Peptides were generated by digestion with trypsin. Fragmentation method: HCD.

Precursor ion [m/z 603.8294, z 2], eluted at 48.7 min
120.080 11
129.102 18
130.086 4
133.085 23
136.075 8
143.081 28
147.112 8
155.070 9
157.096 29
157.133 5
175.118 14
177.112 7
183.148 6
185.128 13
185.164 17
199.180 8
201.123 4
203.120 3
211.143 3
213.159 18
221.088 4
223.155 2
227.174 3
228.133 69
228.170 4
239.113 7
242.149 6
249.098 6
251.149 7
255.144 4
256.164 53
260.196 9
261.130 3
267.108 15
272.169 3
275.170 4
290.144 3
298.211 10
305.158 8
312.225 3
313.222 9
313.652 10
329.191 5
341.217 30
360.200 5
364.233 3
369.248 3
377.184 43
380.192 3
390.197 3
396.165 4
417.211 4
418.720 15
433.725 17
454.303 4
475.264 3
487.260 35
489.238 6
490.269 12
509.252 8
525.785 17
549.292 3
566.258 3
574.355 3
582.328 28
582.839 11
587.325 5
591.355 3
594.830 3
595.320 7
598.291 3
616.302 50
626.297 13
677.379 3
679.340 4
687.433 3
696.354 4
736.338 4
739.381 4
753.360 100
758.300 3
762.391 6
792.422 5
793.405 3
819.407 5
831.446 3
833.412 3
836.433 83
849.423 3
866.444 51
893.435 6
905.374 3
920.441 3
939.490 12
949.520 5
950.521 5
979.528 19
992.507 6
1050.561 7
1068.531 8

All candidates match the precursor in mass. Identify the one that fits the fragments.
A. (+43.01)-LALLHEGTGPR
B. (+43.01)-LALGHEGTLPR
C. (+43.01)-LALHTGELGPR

Selected: A, (+43.01)-LALLHEGTGPR. How many b and y ions does each candidate match? 18 for A, 11 for B and 12 for C.

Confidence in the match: confident, 99%
Fragment ions: 753.360 is y(7), 228.133 is b(2), 866.444 is y(8), 616.302 is y(6), 377.184 is y(7)(2+), 487.260 is y(5), 341.217 is b(3), 157.096 is b(1), 979.528 is y(9), 129.102 is a(1), 525.785 is y(10)(2+), 433.725 is y(8)(2+), 267.108 is int. HE, 175.118 is y(1), 185.128 is int. AL, 490.269 is y(9)(2+), 298.211 is int. ALL, 313.222 is a(3), 199.180 is int. LL-CO, 239.113 is int. HE-CO, 1050.561 is y(10), 595.320 is p-NH3(2+), 251.149 is int. LH, 249.098 is int. HE-H2O, 157.133 is int. AL-CO, 329.191 is y(3), 736.338 is y(7)-NH3, 454.303 is b(4), 255.144 is y(2)-NH3, 272.169 is y(2), 598.291 is y(6)-H2O, 227.174 is int. LL, 594.830 is p-H2O(2+), 591.355 is b(5), 849.423 is y(8)-NH3, 364.233 is int. LLH, 380.192 is int. LHE, 223.155 is int. LH-CO